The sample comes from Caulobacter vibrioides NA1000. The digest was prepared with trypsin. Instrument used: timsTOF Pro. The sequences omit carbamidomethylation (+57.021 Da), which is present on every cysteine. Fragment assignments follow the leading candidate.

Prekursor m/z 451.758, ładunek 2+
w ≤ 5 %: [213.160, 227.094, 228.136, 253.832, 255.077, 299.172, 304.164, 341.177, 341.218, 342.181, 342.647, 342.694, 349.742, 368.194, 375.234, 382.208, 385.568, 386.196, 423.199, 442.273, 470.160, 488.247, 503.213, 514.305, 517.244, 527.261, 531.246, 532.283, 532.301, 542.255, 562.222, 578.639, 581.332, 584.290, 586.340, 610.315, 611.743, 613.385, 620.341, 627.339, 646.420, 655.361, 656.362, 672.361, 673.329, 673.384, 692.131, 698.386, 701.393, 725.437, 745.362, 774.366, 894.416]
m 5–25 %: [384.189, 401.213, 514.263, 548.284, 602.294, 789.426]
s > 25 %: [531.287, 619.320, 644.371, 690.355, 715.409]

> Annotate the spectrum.
y2 304.164; y3 401.213; y4 548.284; y5 619.320; y6 690.355; y7 789.426; b2 213.160; y3-NH3 384.189; y5-NH3 602.294; y6-NH3 673.329

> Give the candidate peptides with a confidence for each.
LVAAFPER (confidence 99%)